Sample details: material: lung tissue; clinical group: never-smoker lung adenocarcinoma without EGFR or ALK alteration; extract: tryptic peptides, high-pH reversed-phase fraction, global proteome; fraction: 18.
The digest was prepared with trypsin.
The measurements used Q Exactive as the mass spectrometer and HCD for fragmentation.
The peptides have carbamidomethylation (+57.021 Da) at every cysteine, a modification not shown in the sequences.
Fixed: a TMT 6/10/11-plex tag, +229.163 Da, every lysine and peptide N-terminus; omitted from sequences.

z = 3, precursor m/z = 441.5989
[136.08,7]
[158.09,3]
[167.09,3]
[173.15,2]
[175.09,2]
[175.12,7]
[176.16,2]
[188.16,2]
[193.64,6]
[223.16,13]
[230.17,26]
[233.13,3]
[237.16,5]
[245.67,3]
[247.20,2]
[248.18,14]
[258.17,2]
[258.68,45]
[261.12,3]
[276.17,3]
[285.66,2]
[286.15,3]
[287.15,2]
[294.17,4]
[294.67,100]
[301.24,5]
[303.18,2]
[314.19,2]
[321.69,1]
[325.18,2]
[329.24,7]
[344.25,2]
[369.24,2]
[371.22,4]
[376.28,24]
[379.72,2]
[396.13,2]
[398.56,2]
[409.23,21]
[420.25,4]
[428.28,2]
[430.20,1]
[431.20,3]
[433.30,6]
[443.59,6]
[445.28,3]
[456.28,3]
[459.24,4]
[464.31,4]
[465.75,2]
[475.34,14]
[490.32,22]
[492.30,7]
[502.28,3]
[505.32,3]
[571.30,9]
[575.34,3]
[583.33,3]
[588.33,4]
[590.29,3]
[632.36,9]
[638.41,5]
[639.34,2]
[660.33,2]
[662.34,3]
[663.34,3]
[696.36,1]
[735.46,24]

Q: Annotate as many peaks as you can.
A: 376.28: y1; 475.34: y2; 638.41: y3; 735.46: y4; 193.64: b1²⁺; 237.16: b2²⁺; 588.33: b3; 294.67: b3²⁺; 456.28: b2-NH3; 571.30: b3-NH3; 285.66: b3-H2O²⁺; 233.13: int PY-CO; 261.12: int PY; 136.08: imm(Y); 230.17: whole tag

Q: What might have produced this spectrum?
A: RSDPYVK
Match confidence: almost certain
Alternative assignments: nothing close

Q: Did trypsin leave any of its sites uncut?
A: The peptide has 1, after R1.

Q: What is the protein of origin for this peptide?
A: Synaptotagmin-like protein 1 (SYTL1, Q8IYJ3), residues 300 to 306; number of other genes with the same peptide: 1.

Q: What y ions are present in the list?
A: y1, y2, y3 and y4.

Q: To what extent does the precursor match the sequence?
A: Referenced to the computed m/z of 441.5993, the error is -0.8 ppm.